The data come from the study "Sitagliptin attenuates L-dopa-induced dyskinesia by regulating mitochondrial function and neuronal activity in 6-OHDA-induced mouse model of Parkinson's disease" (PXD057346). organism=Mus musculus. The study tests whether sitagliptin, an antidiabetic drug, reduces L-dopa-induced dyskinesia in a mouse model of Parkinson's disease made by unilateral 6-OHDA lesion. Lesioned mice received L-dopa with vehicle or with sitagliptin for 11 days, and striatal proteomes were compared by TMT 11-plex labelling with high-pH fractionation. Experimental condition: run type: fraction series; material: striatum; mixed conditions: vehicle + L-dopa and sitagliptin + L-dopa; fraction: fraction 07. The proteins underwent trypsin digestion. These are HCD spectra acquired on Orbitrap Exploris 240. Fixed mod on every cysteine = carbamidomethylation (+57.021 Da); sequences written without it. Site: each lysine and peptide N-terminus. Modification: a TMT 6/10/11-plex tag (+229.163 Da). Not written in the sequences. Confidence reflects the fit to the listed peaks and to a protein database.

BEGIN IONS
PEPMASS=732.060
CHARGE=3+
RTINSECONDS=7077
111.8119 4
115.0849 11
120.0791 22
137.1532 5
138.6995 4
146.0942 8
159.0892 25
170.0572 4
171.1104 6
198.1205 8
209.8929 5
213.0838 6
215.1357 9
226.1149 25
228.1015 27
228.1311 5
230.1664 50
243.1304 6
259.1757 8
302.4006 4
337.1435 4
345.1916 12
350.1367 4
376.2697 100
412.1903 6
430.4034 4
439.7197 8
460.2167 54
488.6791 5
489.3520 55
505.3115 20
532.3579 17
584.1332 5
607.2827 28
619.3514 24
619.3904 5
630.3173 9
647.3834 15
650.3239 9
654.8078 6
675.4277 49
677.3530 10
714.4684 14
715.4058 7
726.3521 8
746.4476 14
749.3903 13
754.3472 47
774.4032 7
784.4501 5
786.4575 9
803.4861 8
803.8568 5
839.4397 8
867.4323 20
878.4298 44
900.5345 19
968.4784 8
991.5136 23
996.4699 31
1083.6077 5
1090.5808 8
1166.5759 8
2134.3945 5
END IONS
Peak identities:
376.2697 y1
489.3520 y2
675.4277 y3
803.4861 y4
900.5345 y5
345.1916 b1
460.2167 b2
607.2827 b3
754.3472 b4
867.4323 b5
996.4699 b6
1166.5759 b8
786.4575 y4-NH3
726.3521 a4
839.4397 a5
968.4784 a6
171.1104 internal LG
198.1205 internal QP-CO
215.1357 internal IE-CO
226.1149 internal QP
243.1304 internal IE
412.1903 internal PQW
120.0791 imm F
159.0892 imm W
230.1664 tag ion
Shortlist:
1) DN[+0.9840]FFIELGQPQWLK (0.99)
Modifications: deamidation on N2; Chemical formula: C99[13C]8H158N20[15N]2O27; Calculated monoisotopic mass: 2193.1876 Da; Observed mass: 2193.158 Da; Order taken from the database: L7-G8